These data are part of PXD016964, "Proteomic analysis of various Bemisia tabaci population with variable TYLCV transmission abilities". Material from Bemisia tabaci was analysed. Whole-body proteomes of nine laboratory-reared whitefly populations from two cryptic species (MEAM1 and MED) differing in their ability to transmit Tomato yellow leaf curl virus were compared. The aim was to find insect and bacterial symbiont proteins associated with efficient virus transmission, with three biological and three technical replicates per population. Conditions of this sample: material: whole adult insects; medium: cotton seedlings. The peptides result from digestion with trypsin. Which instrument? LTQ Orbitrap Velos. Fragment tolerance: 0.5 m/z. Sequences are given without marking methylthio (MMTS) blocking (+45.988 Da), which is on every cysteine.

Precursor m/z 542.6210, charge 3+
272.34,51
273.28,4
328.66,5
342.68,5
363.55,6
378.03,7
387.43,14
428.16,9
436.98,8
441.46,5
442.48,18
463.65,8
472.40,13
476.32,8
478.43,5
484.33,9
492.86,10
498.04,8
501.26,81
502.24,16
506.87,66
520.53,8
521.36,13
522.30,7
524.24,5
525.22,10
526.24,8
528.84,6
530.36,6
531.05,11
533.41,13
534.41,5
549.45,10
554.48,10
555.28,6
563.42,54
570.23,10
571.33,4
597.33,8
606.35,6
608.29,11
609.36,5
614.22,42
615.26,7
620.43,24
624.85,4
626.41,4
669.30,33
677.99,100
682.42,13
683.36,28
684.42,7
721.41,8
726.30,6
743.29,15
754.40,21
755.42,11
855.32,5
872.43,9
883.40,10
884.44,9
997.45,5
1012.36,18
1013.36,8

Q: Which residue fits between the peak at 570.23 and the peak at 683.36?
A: Here the gap is 113.13, a match for leucine or isoleucine (L/I) with its residue mass of 113.08.

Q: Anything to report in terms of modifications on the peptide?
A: No, there is none to report.

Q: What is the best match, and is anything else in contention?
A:
  KLAQEIAEELNDPR (confidence 99%)

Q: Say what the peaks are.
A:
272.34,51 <y2>
273.28,4 <n/a>
328.66,5 <n/a>
342.68,5 <n/a>
363.55,6 <n/a>
378.03,7 <n/a>
387.43,14 <n/a>
428.16,9 <n/a>
436.98,8 <y7++>
441.46,5 <n/a>
442.48,18 <b8++>
463.65,8 <n/a>
472.40,13 <y8++>
476.32,8 <n/a>
478.43,5 <n/a>
484.33,9 <n/a>
492.86,10 <n/a>
498.04,8 <n/a>
501.26,81 <y4>
502.24,16 <y4 isotope>
506.87,66 <b9++>
520.53,8 <n/a>
521.36,13 <n/a>
522.30,7 <n/a>
524.24,5 <n/a>
525.22,10 <n/a>
526.24,8 <n/a>
528.84,6 <y9++>
530.36,6 <n/a>
531.05,11 <n/a>
533.41,13 <n/a>
534.41,5 <n/a>
549.45,10 <n/a>
554.48,10 <b10-H2O++>
555.28,6 <n/a>
563.42,54 <b10++>
570.23,10 <b5>
571.33,4 <b5 isotope>
597.33,8 <y5-NH3>
606.35,6 <n/a>
608.29,11 <n/a>
609.36,5 <n/a>
614.22,42 <y5>
615.26,7 <y5 isotope>
620.43,24 <b11++>
624.85,4 <n/a>
626.41,4 <n/a>
669.30,33 <b12-H2O++ or b12-NH3++>
677.99,100 <b12++>
682.42,13 <n/a>
683.36,28 <b6>
684.42,7 <b6 isotope>
721.41,8 <n/a>
726.30,6 <n/a>
743.29,15 <y6>
754.40,21 <b7>
755.42,11 <b7 isotope>
855.32,5 <n/a>
872.43,9 <y7>
883.40,10 <b8>
884.44,9 <n/a>
997.45,5 <n/a>
1012.36,18 <b9>
1013.36,8 <b9 isotope>

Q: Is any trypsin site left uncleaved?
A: Uncut after K1; total 1.

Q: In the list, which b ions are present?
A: b5, b6, b7, b8, b9, b10, b11 and b12.

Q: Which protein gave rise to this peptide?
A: Vitellogenin (V9HZ14), residues 690 to 703; it is shared, with other genes numbering 4.